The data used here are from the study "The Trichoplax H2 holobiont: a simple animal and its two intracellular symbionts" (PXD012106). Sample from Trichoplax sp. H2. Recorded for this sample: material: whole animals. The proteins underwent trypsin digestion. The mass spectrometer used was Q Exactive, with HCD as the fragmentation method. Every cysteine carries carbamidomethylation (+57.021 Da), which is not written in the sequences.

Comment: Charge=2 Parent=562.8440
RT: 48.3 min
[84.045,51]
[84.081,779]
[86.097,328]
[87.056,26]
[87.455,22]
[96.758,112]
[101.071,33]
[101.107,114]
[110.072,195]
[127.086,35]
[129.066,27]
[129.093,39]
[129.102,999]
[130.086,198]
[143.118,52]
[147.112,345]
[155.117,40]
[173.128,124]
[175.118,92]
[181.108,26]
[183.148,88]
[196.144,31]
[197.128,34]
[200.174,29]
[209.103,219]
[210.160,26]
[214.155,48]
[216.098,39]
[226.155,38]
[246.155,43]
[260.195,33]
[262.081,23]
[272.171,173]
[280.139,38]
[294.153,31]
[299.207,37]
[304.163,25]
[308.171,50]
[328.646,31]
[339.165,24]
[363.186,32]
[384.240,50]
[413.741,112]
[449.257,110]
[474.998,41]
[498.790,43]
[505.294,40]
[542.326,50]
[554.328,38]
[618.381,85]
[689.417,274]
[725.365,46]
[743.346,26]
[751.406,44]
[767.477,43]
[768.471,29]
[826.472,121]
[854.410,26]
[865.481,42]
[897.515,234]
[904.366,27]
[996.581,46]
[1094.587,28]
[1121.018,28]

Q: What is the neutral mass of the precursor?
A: 1123.673 Da, the result of (m/z minus 1.00728) times 2.

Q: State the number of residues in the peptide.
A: A total of 11 residues.

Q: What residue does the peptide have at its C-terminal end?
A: Lysine, K.

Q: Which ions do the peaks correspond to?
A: 147.112: y1 | 260.195: y2 | 505.294: y5 | 618.381: y6 | 689.417: y7 | 826.472: y8 | 413.741: y8++ | 897.515: y9 | 449.257: y9++ | 996.581: y10 | 498.790: y10++ | 299.207: b3 | 865.481: b9 | 129.102: y1-H2O | 130.086: y1-NH3 | 210.160: b2-H2O | 101.107: a1 | 200.174: a2 | 554.328: precursor-NH3++ | 280.139: internal AHA | 308.171: internal VAH | 84.081: immonium K-NH3 | 86.097: immonium L/I | 110.072: immonium H

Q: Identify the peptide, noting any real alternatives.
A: KVAHALTSGLK (prob. 99%)

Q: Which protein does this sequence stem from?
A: Triosephosphate isomerase (TRIADDRAFT_38509, B3SCI7, Trichoplax adhaerens), residues 112 to 122.

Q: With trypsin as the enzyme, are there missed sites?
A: Count: 1. Location: after K1.

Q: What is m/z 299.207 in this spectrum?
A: m/z 299.207 is assigned as b3, that is, the first 3 residues (KVA), charge 1+.

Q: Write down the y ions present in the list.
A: y1, y2, y5, y6, y7, y8, y9 and y10.